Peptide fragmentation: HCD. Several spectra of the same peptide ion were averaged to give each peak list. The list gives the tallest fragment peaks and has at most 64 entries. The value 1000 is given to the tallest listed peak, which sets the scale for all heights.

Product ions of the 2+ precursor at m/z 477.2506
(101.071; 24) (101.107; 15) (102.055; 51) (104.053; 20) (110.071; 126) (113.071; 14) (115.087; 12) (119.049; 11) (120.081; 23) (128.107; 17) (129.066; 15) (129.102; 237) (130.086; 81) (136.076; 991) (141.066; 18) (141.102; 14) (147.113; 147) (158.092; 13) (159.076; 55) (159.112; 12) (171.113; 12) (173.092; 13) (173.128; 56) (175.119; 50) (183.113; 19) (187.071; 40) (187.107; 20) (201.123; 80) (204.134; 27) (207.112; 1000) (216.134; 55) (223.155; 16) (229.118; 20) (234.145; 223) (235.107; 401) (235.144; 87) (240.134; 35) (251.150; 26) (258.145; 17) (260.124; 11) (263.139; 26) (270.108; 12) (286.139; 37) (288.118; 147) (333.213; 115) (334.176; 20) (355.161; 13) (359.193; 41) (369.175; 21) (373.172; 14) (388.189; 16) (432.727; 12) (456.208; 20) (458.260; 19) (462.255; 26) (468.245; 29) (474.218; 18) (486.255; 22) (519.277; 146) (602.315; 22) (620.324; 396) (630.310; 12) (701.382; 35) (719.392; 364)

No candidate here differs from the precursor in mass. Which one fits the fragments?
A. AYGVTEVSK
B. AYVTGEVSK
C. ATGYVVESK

Option B, AYVTGEVSK.

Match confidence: 99%
Fragment ions:
mz,ion
101.11,Imm-K
102.06,Imm-E
129.10,y1-H2O
130.09,y1-NH3
136.08,Imm-Y
141.07,internal-TG-H2O
147.11,y1
159.08,internal-TG
159.11,internal-VS-CO
173.13,internal-VT-CO
183.11,internal-VT-H2O
187.07,internal-GE
187.11,internal-VS
201.12,internal-VT
207.11,a2
216.13,y2-H2O
229.12,internal-EV
234.15,y2
235.11,b2
235.14,internal-YV-CO
240.13,internal-VTG-H2O
258.15,internal-VTG
263.14,internal-YV
270.11,internal-TGE-H2O
286.14,internal-GEV
288.12,internal-TGE
333.21,y3
334.18,b3
373.17,internal-GEVS
432.73,y8-H2O++
462.26,y4
468.25,precursor-H2O++
519.28,y5
602.32,y6-H2O
620.32,y6
701.38,y7-H2O
719.39,y7